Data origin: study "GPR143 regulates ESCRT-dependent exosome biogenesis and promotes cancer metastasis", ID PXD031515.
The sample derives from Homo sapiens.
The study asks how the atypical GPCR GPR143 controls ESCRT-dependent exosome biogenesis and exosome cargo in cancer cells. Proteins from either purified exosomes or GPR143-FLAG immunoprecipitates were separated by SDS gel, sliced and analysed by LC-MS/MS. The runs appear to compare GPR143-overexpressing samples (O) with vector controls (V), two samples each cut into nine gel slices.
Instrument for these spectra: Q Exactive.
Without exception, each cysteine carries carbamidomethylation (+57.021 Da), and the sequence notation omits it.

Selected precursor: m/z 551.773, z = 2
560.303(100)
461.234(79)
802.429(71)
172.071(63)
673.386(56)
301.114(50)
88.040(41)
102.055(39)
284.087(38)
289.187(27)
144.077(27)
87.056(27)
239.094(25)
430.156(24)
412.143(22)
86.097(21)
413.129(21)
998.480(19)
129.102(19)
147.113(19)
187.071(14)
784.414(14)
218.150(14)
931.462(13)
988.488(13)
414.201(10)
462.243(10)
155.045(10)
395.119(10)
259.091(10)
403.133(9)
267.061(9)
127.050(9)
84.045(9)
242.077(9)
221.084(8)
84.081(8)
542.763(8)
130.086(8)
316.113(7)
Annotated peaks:
147.113	y1
218.150	y2
289.187	y3
673.386	y6
802.429	y7
931.462	y8
301.114	b2
430.156	b3
129.102	y1-H2O
130.086	y1-NH3
784.414	y7-H2O
412.143	b3-H2O
542.763	precursor-H2O 2+
84.045	E-H2O immonium
84.081	K-NH3 immonium
102.055	E immonium
Proposed peptides:
* [+42.0106]-EEEERVAAK (prob. 99%)
Elemental formula: C45H75N13O19
Explained intensity: 40%
From protein: Rod cGMP-specific 3',5'-cyclic phosphodiesterase subunit beta (PDE6B, P35913)
Protein positions: 825-833